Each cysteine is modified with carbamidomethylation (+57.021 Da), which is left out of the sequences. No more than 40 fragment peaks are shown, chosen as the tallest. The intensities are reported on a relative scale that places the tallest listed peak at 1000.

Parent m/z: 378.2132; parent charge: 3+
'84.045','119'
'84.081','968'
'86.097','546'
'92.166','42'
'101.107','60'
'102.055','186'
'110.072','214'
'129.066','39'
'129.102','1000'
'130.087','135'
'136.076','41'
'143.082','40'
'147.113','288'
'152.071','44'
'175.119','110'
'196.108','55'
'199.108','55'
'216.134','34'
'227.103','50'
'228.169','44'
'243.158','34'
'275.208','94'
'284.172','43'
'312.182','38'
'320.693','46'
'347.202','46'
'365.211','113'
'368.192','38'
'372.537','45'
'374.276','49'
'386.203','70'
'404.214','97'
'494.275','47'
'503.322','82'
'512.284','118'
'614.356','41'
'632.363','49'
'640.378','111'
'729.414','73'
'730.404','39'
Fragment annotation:
ion	m/z
y(1)	147.113
y(2)	275.208
y(3)	374.276
y(4)	503.322
y(5)	632.363
y(6)	729.414
y(6)^2	365.211
b(2)	216.134
b(4)	404.214
y(1)-H2O	129.102
y(1)-NH3	130.087
y(4)-H2O^2	243.158
y(5)-H2O	614.356
b(2)-NH3	199.108
b(3)-H2O^2	143.082
b(4)-H2O	386.203
a(1)	101.107
p-NH3^3	372.537
imm E-H2O	84.045
imm K-NH3	84.081
imm E	102.055
Proposed peptides:
#1 KSSTPEEVKK [confident, 99%]
Modifications: none
Monoisotopic mass: 1131.6136 Da
Precursor mass error: +3.7 ppm
Matched intensity: 68%
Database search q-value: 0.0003
Species: Mus musculus
Observed mass: 1131.618 Da
Order taken from the database: K1-S2, S3-T4

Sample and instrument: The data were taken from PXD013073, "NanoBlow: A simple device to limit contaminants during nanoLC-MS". This sample is of Mus musculus origin. The sample: material: brain tryptic digest; dose: 500 ng peptide injected. The enzyme used for digestion was trypsin. The measurements used Q Exactive as the mass spectrometer and HCD for fragmentation.